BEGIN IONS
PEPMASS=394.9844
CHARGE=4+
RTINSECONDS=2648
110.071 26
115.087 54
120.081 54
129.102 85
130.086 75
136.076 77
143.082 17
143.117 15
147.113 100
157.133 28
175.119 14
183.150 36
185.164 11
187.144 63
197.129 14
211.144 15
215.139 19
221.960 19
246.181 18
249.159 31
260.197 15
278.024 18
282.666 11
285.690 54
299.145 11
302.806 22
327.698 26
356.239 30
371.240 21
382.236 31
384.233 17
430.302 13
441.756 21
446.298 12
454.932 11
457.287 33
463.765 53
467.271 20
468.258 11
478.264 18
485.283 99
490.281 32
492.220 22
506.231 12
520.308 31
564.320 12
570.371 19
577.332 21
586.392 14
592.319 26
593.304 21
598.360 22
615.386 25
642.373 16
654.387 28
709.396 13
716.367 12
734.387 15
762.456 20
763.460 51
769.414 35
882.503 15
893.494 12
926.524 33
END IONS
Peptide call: TIRNLPLDHASLVK, probability 0.99
Molecular formula: C70H121N21O20; Monoisotopic mass: 1575.9097 Da; Mass error: -0.7 ppm; Intensity explained: 45%; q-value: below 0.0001; Observed mass: 1575.908 Da; Order taken from the database: T1-I2, H9-A10, S11-L12
Annotated peaks:
y1	147.113
b4	485.283
y1-H2O	129.102
y1-NH3	130.086
a2	187.144
y7	769.414
a4	457.287
y9++	490.281
y6	654.387
imm(H)	110.071
y6++	327.698
b5	598.360
y8++	441.756
b3	371.240
b4-H2O	467.271
a5	570.371
b2	215.139
y2	246.181
internal IRN	384.233
y8	882.503
b2-H2O	197.129
y4	446.298
b4-NH3	468.258
y12+++	454.932

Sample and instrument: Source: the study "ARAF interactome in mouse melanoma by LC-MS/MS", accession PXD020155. Organism(s): Mus musculus. Sample conditions: strain: NRAS-mutated mouse melanoma cells; material: cultured melanoma cells; medium: HAM F-12 with 10% fetal bovine serum; extract: anti-ARAF immunoprecipitation, on-bead tryptic digest. Peptides were generated by digestion with trypsin. These are HCD spectra acquired on Q Exactive HF-X.